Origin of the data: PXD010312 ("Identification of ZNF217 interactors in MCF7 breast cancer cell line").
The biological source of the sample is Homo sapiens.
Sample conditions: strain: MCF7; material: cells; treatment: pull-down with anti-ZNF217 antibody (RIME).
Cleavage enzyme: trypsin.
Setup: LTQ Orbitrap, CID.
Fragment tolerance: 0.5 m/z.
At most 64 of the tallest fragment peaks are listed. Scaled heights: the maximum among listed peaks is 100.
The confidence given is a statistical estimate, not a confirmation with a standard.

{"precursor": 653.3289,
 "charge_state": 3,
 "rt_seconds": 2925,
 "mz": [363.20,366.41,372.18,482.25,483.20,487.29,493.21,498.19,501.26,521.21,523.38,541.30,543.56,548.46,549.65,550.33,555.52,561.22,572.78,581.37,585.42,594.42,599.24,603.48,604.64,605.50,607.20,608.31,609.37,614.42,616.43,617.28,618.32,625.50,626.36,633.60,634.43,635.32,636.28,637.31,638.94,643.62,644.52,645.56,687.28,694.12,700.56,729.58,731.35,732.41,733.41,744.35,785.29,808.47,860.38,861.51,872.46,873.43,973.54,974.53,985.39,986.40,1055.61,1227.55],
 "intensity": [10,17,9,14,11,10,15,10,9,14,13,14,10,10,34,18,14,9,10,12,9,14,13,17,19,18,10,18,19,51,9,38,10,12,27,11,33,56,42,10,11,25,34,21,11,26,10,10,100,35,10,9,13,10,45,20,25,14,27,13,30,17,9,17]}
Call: NVASEGEGQILEPIGTESK
Confidence: high
Mods: none
Theoretical neutral mass: 1956.9640 Da
Explained intensity: 52%
Bond coverage: 11 of 18
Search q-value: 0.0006
Source protein: Zinc finger transcription factor Trps1 (TRPS1, Q9UHF7)
Position in protein: 11-29
Taxon: Homo sapiens
Observed mass: 1956.965 Da
Order taken from the database: N1-S4, G6-E7, G15-T16, E17-K19
Ion assignments: y3 = 363.20 | y7^2 = 366.41 | b4 = 372.18 | y9^2 = 487.29 | b10^2 = 493.21 | b5 = 501.26 | y5 = 521.21 | b11^2 = 549.65 | y11^2 = 608.31 | b12^2 = 614.42 | y6-17 = 617.28 | y6-17 M+1 = 618.32 | y6 = 634.43 | b7 = 687.28 | y14^2 = 729.58 | y7 = 731.35 | y7 M+1 = 732.41 | b8 = 744.35 | y8 = 860.38 | y8 M+1 = 861.51 | b9 = 872.46 | b9 M+1 = 873.43 | y9 = 973.54 | y9 M+1 = 974.53 | b10 = 985.39 | b10 M+1 = 986.40 | b12 = 1227.55